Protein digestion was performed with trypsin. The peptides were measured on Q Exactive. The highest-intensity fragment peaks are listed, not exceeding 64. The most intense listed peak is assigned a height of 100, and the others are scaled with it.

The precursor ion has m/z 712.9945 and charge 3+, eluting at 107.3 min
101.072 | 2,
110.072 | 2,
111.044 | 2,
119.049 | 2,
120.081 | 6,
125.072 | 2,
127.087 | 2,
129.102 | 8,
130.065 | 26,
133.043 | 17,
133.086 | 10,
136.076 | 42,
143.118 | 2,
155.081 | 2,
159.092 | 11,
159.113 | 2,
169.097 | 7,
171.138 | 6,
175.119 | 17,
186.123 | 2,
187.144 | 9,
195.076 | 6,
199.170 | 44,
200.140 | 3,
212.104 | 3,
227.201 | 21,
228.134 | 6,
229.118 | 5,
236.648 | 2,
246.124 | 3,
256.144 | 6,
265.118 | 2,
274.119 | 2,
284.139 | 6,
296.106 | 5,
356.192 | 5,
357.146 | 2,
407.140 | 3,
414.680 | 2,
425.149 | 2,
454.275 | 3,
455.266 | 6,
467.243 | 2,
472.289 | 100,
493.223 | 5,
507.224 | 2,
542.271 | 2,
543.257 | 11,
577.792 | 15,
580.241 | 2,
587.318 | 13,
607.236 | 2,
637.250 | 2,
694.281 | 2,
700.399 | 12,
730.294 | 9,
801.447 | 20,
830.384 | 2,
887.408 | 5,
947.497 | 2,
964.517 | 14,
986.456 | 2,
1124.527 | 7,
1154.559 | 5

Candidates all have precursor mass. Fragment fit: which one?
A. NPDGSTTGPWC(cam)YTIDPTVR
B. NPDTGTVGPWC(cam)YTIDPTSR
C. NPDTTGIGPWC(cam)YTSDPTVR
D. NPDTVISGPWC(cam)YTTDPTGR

A
The b and y ions that match come to 9 for A, 2 for B, 5 for C and 2 for D.

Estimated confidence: 0.99
Ion assignments: 127.09 [GP-CO internal], 133.04 [immonium C(cam)], 136.08 [immonium Y], 155.08 [GP internal], 159.09 [immonium W], 175.12 [y1], 195.08 [b2-NH3], 212.10 [b2], 228.13 [y4-NH3++], 229.12 [ID internal], 236.65 [y4++], 256.14 [PW-CO internal], 265.12 [YT internal], 284.14 [PW internal], 407.14 [C(cam)YT-H2O internal], 425.15 [C(cam)YT internal], 454.28 [y4-H2O], 455.27 [y4-NH3], 472.29 [y4], 587.32 [y5], 607.24 [PWC(cam)Y internal], 700.40 [y6], 730.29 [b8], 801.45 [y7], 964.52 [y8]